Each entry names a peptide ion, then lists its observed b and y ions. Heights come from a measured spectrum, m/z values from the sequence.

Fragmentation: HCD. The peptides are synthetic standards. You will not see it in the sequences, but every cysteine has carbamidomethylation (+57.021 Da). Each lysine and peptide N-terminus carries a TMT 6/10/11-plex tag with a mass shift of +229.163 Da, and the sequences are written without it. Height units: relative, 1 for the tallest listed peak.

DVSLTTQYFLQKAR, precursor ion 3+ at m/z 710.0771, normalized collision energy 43
175.119,0.42 <y1>
246.156,0.13 <y2>
302.211,0.02 <y3(2+)>
345.197,1.00 <b1>
366.240,0.04 <y4(2+)>
422.782,0.05 <y5(2+)>
444.266,0.34 <b2>
496.316,0.05 <y6(2+)>
531.298,0.72 <b3>
577.848,0.04 <y7(2+)>
603.414,0.07 <y3>
641.877,0.02 <y8(2+)>
644.382,0.39 <b4>
692.401,0.04 <y9(2+)>
731.473,0.09 <y4>
742.925,0.04 <y10(2+)>
745.429,0.23 <b5>
799.467,0.01 <y11(2+)>
842.983,0.03 <y12(2+)>
844.557,0.11 <y5>
846.477,0.09 <b6>
892.517,0.03 <y13(2+)>
977.556,0.03 <b13(2+)>
991.625,0.11 <y6>
1154.688,0.08 <y7>
1282.747,0.04 <y8>
1383.795,0.03 <y9>
1484.842,0.02 <y10>

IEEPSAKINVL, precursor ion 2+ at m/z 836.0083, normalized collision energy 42
231.170,0.22 <y2>
343.254,0.75 <b1>
472.297,1.00 <b2>
601.339,0.87 <b3>
607.363,0.56 <b7(2+)>
663.905,0.16 <b8(2+)>
698.392,0.06 <b4>
720.927,0.36 <b9(2+)>
770.461,0.06 <b10(2+)>
785.424,0.17 <b5>
815.555,0.11 <y5>
856.461,0.15 <b6>
886.592,0.06 <y6>
973.624,0.04 <y7>
1070.677,0.22 <y8>
1199.720,0.03 <y9>
1213.719,0.01 <b7>
1328.762,0.06 <y10>

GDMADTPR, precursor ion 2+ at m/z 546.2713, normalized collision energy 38
175.119,0.39 <y1>
272.172,0.18 <y2>
373.219,0.70 <y3>
402.219,0.27 <b2>
533.259,0.20 <b3>
604.296,0.18 <b4>
690.324,0.29 <y6>
719.323,1.00 <b5>
805.351,0.07 <y7>
820.371,0.21 <b6>

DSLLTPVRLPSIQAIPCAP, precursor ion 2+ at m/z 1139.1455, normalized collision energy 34
116.071,0.05 <y1>
187.108,0.07 <y2>
345.197,0.21 <b1>
347.138,0.11 <y3>
432.229,0.13 <b2>
444.191,0.55 <y4>
545.313,0.19 <b3>
557.275,0.02 <y5>
612.879,0.01 <b9(2+)>
658.397,0.19 <b4>
704.922,0.03 <b11(2+)>
759.445,0.18 <b5>
761.464,0.07 <b12(2+)>
825.493,0.57 <b13(2+)>
861.012,1.00 <b14(2+)>
917.554,0.62 <b15(2+)>
955.566,0.03 <b7>
966.080,0.02 <b16(2+)>
1046.095,0.12 <b17(2+)>
1081.614,0.04 <b18(2+)>
1111.667,0.02 <b8>
1224.751,0.02 <b9>
1518.846,0.06 <y14>
1521.920,0.03 <b12>
1619.894,0.01 <y15>
1649.979,0.03 <b13>
1721.016,0.07 <b14>
1834.100,0.11 <b15>

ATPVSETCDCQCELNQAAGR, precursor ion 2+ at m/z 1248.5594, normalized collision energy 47
175.119,0.21 <y1>
232.140,0.07 <y2>
301.207,1.00 <b1>
303.178,0.08 <y3>
374.215,0.11 <y4>
402.255,0.50 <b2>
499.308,0.02 <b3>
502.273,0.06 <y5>
598.376,0.14 <b4>
616.316,0.06 <y6>
685.408,0.08 <b5>
729.400,0.08 <y7>
814.451,0.06 <b6>
858.443,0.02 <y8>
915.498,0.03 <b7>
1018.473,0.02 <y9>
1190.556,0.03 <b9>
1306.563,0.03 <y11>

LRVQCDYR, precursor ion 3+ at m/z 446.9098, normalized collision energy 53
175.119,0.90 <y1>
250.181,0.19 <b2(2+)>
338.182,1.00 <y2>
343.254,0.43 <b1>
363.745,0.05 <b4(2+)>
453.209,0.08 <y3>
598.424,0.08 <b3>
613.240,0.06 <y4>
741.298,0.03 <y5>
840.367,0.05 <y6>

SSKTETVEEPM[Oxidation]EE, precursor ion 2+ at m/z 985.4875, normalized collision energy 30
424.138,0.07 <y3>
521.191,1.00 <y4>
546.819,0.07 <b6(2+)>
596.353,0.16 <b7(2+)>
650.234,0.05 <y5>
660.874,0.28 <b8(2+)>
725.396,0.98 <b9(2+)>
773.922,0.24 <b10(2+)>
779.276,0.05 <y6>
847.440,0.24 <b11(2+)>
911.961,0.36 <b12(2+)>
991.582,0.07 <b5>
1092.630,0.06 <b6>
1191.698,0.14 <b7>
1320.741,0.15 <b8>
1449.784,0.34 <b9>